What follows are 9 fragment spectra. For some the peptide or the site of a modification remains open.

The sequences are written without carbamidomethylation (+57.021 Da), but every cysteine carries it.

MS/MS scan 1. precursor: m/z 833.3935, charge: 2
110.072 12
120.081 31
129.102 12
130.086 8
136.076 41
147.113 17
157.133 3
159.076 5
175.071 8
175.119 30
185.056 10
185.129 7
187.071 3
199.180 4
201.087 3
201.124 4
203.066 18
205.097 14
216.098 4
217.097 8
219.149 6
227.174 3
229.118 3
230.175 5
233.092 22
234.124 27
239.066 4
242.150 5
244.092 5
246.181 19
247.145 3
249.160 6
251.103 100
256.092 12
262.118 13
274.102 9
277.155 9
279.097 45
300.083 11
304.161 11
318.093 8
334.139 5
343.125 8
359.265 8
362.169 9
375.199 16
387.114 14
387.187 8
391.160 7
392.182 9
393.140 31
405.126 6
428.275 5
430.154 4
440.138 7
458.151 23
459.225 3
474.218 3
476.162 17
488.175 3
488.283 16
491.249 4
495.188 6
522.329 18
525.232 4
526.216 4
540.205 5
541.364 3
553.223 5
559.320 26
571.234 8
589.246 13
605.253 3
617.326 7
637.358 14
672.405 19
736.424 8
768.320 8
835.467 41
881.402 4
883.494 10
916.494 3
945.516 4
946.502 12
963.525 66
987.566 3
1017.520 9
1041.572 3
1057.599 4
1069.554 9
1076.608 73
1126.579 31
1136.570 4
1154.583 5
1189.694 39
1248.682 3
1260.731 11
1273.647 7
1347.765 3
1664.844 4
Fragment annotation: none
Best candidate: unassigned

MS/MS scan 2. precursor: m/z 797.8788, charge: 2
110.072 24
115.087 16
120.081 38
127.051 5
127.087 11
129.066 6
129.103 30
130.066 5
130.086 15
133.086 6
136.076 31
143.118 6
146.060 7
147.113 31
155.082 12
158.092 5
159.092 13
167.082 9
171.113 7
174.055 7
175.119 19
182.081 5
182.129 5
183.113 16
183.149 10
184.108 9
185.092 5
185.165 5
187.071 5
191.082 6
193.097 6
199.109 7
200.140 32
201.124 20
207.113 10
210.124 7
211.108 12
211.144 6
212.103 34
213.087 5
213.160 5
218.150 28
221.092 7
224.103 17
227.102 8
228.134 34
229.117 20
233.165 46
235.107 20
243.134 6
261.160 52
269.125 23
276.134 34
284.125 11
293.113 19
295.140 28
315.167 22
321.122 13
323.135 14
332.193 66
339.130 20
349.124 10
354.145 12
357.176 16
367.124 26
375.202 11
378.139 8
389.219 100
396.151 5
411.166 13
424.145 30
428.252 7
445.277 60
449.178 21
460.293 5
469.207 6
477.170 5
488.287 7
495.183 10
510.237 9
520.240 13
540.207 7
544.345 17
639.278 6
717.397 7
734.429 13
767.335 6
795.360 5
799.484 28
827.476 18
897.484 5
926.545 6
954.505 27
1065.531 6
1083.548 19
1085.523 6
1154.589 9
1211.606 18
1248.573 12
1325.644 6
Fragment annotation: none
Best candidate: not identified

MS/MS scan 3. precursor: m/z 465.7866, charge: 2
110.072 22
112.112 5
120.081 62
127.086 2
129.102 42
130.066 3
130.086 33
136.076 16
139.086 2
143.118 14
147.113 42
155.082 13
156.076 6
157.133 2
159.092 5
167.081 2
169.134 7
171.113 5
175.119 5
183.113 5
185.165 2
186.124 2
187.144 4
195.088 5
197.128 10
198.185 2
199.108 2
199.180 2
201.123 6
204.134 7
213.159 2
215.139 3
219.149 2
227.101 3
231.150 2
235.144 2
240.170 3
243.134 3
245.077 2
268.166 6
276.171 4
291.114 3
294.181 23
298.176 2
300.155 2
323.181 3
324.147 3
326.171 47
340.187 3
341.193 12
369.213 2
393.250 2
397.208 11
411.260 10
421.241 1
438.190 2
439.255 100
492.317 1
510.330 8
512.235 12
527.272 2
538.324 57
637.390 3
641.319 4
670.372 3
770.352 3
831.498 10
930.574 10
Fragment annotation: none
Best candidate: not identified

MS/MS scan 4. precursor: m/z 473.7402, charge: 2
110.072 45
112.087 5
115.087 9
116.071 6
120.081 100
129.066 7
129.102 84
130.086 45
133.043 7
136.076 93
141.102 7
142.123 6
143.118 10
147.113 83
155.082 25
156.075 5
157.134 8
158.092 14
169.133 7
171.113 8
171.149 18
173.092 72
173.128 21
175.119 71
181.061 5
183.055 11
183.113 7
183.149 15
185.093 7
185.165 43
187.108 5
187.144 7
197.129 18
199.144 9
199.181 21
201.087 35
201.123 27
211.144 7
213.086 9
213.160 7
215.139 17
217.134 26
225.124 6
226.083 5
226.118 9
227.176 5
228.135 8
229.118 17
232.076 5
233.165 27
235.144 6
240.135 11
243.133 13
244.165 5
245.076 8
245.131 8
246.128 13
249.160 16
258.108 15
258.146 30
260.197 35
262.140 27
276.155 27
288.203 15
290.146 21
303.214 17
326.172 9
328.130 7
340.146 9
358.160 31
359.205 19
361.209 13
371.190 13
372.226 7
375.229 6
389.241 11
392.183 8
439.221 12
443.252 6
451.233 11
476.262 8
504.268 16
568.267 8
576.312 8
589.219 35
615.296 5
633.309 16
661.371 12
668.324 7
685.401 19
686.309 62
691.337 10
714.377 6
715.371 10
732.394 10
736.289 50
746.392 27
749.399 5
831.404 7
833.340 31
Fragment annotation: 147.113 y1 +K; 276.155 y2 +E; 389.241 y3 +I; 504.268 y4 +D; 633.309 y5 +E; 746.392 y6 +L; 201.087 b2 +AE; 129.102 y1-H2O; 130.086 y1-NH3; 258.146 y2-H2O; 615.296 y5-H2O; 173.092 a2
Best candidate: AELEDIEK
Confidence: very likely

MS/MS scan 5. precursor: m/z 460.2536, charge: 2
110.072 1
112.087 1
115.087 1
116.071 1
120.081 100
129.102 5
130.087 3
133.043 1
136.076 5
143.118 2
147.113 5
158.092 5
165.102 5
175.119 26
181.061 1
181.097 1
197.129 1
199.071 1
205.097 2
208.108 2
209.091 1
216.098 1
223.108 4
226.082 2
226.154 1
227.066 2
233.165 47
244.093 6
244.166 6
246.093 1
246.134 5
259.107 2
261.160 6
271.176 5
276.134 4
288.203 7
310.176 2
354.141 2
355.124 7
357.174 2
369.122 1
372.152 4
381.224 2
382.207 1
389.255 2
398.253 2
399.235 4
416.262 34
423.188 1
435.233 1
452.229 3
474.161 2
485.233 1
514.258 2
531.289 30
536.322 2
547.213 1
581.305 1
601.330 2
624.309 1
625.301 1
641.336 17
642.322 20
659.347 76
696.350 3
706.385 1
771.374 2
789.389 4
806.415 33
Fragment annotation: 175.119 y1 +R; 288.203 y2 +L; 416.262 y3 +Q; 531.289 y4 +D; 659.347 y5 +Q; 806.415 y6 +F; 261.160 b2 +LF; 158.092 y1-NH3; 271.176 y2-NH3; 398.253 y3-H2O; 399.235 y3-NH3; 514.258 y4-NH3; 641.336 y5-H2O; 642.322 y5-NH3; 789.389 y6-NH3; 233.165 a2; 216.098 internal-QD-CO; 244.093 internal-QD; 276.134 internal-FQ; 357.174 internal-DQL; 372.152 internal-QDQ; 485.233 internal-QDQL; 112.087 R-NH3 immonium; 120.081 F immonium
Best candidate: LFQDQLR
Confidence: near certain

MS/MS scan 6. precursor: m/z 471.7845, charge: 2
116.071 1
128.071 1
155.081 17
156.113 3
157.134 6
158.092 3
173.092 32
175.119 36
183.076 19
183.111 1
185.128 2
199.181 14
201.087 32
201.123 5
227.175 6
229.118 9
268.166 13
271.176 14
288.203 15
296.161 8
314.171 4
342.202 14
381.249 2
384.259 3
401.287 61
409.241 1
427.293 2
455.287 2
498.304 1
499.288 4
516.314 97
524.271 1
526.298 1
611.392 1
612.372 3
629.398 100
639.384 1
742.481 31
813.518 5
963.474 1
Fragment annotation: 175.119 y1 +R; 288.203 y2 +I; 401.287 y3 +I; 516.314 y4 +D; 629.398 y5 +L; 742.481 y6 +I; 813.518 y7 +A; 201.087 b2 +EA; 314.171 b3 +I; 158.092 y1-NH3; 271.176 y2-NH3; 384.259 y3-NH3; 498.304 y4-H2O; 499.288 y4-NH3; 611.392 y5-H2O; 612.372 y5-NH3; 183.076 b2-H2O; 296.161 b3-H2O; 409.241 b4-H2O; 524.271 b5-H2O; 173.092 a2; 157.134 internal-AI-CO; 185.128 internal-AI; 199.181 internal-IL-CO; 201.123 internal-LD-CO; 227.175 internal-IL; 229.118 internal-LD; 342.202 internal-ILD; 455.287 internal-ILDI
Best candidate: EAILDIIR
Confidence: near certain

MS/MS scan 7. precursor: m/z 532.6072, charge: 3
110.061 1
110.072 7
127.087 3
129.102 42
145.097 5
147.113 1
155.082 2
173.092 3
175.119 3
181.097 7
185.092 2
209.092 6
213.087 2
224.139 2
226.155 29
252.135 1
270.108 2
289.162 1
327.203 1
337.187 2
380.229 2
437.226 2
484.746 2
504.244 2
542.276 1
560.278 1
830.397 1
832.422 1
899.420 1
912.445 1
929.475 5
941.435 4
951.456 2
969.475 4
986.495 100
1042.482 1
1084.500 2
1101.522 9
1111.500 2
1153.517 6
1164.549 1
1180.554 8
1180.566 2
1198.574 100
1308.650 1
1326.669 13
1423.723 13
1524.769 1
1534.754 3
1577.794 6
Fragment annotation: none
Best candidate: none found

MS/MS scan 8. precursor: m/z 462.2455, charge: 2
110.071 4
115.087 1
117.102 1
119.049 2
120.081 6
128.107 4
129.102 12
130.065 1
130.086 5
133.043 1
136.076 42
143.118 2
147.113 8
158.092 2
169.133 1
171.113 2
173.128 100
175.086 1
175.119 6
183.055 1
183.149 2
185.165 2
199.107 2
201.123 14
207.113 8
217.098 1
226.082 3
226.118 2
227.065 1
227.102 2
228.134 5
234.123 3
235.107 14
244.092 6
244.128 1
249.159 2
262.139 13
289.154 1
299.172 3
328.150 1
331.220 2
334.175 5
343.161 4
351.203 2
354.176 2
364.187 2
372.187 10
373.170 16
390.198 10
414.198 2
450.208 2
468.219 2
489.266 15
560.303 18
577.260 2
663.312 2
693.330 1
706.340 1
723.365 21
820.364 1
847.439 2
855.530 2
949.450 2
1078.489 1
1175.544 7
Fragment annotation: 147.113 y1 +K; 262.139 y2 +D; 390.198 y3 +Q; 489.266 y4 +V; 560.303 y5 +A; 723.365 y6 +Y; 201.123 b2 +SL; 364.187 b3 +Y; 129.102 y1-H2O; 130.086 y1-NH3; 244.128 y2-H2O; 372.187 y3-H2O; 373.170 y3-NH3; 706.340 y6-NH3; 173.128 a2; 143.118 internal-AV-CO; 171.113 internal-AV; 207.113 internal-YA-CO; 228.134 internal-VQ; 235.107 internal-YA; 244.092 internal-QD; 299.172 internal-AVQ; 334.175 internal-YAV; 343.161 internal-VQD; 414.198 internal-AVQD; 136.076 Y immonium
Best candidate: SLYAVQDK
Confidence: near certain

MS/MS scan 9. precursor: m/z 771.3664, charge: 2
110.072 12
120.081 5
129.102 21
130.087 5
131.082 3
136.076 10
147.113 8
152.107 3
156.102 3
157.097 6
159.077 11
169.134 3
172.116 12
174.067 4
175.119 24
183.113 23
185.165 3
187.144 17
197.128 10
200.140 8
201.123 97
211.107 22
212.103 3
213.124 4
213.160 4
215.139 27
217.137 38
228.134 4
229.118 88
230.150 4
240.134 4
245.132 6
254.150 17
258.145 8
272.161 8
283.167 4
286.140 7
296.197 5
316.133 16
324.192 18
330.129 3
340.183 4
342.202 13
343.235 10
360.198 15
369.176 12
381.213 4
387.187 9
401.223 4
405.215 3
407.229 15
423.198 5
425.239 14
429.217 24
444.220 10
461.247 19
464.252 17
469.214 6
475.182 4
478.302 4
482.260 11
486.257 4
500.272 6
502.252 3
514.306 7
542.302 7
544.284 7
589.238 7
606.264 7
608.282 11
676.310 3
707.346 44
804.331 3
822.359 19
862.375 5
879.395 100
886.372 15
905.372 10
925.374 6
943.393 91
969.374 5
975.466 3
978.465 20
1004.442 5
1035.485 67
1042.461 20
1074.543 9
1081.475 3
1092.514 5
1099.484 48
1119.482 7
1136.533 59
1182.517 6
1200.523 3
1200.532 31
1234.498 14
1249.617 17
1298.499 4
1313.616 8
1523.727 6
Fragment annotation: none
Best candidate: no peptide assigned

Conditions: Species in the dataset: Spodoptera frugiperda and Trichoplusia ni. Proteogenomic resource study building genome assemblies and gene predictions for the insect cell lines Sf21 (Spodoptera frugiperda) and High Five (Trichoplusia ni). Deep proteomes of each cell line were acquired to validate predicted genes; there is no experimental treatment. Proteolysis: trypsin. Fragment peaks have been charge-reduced to 1+ wherever their charge could be determined.